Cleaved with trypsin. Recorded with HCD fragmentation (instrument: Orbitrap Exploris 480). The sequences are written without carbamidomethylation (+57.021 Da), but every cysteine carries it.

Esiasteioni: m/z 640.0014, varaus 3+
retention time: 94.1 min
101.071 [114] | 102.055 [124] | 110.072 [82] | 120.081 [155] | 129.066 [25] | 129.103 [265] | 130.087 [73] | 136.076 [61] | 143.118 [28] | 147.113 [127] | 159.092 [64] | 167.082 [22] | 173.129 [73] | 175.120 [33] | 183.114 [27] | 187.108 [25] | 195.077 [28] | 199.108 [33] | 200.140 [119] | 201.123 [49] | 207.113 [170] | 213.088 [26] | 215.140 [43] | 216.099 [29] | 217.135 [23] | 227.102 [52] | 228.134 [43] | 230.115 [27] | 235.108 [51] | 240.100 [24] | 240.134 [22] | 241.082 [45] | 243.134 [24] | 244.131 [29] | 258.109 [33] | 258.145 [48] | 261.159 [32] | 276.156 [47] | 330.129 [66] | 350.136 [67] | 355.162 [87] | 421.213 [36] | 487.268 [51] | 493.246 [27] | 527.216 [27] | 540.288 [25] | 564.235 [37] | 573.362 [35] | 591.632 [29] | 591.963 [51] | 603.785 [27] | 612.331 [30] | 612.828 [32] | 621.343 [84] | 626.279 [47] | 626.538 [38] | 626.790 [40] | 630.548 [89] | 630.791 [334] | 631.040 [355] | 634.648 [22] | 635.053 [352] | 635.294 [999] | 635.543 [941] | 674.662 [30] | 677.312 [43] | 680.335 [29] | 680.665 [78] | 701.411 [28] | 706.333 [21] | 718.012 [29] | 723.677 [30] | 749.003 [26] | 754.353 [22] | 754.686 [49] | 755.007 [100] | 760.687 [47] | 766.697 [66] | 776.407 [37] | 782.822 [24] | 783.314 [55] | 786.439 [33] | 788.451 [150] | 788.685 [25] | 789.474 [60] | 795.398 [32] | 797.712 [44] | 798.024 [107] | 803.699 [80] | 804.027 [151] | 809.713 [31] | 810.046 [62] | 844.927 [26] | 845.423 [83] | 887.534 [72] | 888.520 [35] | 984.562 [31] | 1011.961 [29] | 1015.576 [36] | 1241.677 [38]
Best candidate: SFDVDLPEQVSQAELIK
Conf.: firm, 99%
Precursor mass error: +4.8 ppm | Neutral mass: 1916.982 Da | Residues the ladder does not order: S1-F2, V4-D5, P7-E8, A13-I16
Interpreted peaks: imm(Q) 101.07, imm(E) 102.06, imm(F) 120.08, y1-H2O+ 129.10, y1-NH3+ 130.09, y1+ 147.11, a2+ 207.11, b2+ 235.11, b3+ 350.14, b5+ 564.24, y5+ 573.36, y11-H2O++ 612.33, y11-NH3++ 612.83, y11++ 621.34, b6+ 677.31, y6+ 701.41, y14-NH3++ 776.41, y7+ 788.45, y8+ 887.53, y9+ 1015.58, y11+ 1241.68